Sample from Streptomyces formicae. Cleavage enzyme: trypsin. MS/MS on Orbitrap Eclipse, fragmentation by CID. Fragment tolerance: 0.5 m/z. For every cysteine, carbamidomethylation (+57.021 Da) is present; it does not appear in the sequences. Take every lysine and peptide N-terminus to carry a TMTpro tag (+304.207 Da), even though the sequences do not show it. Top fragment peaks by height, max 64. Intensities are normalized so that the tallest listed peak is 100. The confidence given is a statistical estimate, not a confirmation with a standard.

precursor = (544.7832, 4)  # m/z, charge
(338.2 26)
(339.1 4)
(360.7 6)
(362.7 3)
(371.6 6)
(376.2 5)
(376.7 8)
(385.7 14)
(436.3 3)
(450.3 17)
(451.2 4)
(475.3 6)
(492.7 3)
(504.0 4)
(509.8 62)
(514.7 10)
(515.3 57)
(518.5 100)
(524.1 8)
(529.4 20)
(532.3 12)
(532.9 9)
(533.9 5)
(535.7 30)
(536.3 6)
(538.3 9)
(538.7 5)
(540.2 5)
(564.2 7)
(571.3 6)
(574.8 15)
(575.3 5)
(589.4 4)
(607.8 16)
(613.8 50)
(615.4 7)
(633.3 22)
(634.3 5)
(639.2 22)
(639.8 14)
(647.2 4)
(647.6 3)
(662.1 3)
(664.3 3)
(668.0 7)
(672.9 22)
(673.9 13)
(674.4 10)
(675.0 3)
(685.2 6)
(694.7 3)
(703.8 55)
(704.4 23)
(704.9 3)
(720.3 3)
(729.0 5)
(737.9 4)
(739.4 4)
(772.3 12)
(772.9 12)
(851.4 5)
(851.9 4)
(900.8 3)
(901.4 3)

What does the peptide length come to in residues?
It contains 15 residues.

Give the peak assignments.
518.5 = y7^2+, 703.8 = y10^2+, 613.8 = b13^3+, 338.2 = y2, 639.2 = y9^2+, 633.3 = b4, 450.3 = b6^2+ or y3-NH3, 574.8 = y8^2+, 385.7 = b5^2+, 772.3 = y11^2+, 532.3 = b3, 514.7 = b7^2+, 564.2 = y4, 615.4 = b4-H2O, 475.3 = b2, 634.3 = b4 isotope, 851.4 = y13^2+, 376.2 = b1, 720.3 = y5

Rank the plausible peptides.
AVGTHEELWERPEYR
Estimated confidence: 99%
Not ruled out: -

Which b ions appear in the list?
b1, b2, b3, b4, b5, b7 and b13.